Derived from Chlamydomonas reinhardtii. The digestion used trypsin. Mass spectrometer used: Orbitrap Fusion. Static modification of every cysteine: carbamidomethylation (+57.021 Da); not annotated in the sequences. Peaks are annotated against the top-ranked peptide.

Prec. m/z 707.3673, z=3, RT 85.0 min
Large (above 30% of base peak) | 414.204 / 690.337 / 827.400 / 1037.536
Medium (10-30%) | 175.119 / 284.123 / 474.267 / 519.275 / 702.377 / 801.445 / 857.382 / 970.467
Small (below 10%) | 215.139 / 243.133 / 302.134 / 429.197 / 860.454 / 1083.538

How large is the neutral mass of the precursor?
The m/z less the proton mass (1.00728), all multiplied by 3, is 2119.080 Da.

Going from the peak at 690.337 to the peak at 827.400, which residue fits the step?
gap=137.063; residue=histidine (H); residue mass=137.059

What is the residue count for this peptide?
Its length is 19 residues.

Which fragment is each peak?
175.119: y1, 474.267: y4, 690.337: y6, 827.400: y7, 414.204: y7²⁺, 1037.536: y9, 519.275: y9²⁺, 302.134: b3, 857.382: b8, 429.197: b8²⁺, 970.467: b9, 284.123: b3-H2O

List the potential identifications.
DSVVHTAM[Oxidation]LLPLHSEEVAR
Reliability: 99%
Other possibilities: none found

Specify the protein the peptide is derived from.
Uncharacterized protein (CHLRE_05g246400v5, A0A2K3DS46), residues 342 to 360.

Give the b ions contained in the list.
b3, b8 and b9.

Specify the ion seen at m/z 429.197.
The peak at m/z 429.197 is the ion b8²⁺, which here means the first 8 residues (DSVVHTAM), charge 2+.

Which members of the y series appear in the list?
y1, y4, y6, y7 and y9.